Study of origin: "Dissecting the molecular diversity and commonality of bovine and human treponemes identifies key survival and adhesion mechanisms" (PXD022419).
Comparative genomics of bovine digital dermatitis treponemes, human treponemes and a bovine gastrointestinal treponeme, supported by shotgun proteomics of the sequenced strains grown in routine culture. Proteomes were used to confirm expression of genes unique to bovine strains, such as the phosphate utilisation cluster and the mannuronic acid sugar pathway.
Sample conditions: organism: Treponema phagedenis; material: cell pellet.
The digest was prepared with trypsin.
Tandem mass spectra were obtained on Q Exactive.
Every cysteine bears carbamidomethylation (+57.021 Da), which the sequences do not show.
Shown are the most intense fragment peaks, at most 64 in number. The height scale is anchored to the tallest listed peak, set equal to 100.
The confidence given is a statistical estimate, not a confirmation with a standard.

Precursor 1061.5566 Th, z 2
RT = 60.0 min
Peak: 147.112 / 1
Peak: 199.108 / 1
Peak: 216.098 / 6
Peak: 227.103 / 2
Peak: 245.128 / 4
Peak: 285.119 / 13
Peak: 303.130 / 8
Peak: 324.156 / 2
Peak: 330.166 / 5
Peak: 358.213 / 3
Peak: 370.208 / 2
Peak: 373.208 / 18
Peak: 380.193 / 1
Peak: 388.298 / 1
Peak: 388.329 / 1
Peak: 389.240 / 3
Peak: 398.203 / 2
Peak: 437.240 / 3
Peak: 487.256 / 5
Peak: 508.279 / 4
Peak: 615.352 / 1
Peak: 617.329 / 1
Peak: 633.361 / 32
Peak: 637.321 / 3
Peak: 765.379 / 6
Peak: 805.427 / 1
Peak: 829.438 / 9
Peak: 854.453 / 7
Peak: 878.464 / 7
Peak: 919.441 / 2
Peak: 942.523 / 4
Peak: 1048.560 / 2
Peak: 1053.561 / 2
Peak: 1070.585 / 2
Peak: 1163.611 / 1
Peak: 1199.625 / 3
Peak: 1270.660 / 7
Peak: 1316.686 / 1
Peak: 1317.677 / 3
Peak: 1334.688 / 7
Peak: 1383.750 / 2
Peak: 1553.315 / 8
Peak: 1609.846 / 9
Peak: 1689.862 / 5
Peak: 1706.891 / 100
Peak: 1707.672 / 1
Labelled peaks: [(147.112, "y1 +K"), (373.208, "y3 +PE"), (829.438, "y8"), (942.523, "y9 +I"), (1070.585, "y10 +Q"), (1199.625, "y11 +E"), (1270.660, "y12 +A"), (1383.750, "y13 +L"), (1609.846, "y15 +PE"), (805.427, "y15 2+"), (1706.891, "y16 +P"), (216.098, "b2 +TN"), (303.130, "b3 +S"), (1053.561, "y10-NH3"), (1689.862, "y16-NH3"), (285.119, "b3-H2O"), (398.203, "b4-H2O"), (199.108, "int. TP"), (227.103, "int. PE"), (324.156, "int. PPE"), (437.240, "int. LPPE"), (508.279, "int. PPELA"), (637.321, "int. PPELAE")]
Proposed peptide: TNSLPPELAEQIGLNATPEK (99%)
Modified residues: none
Precursor error: +1.5 ppm
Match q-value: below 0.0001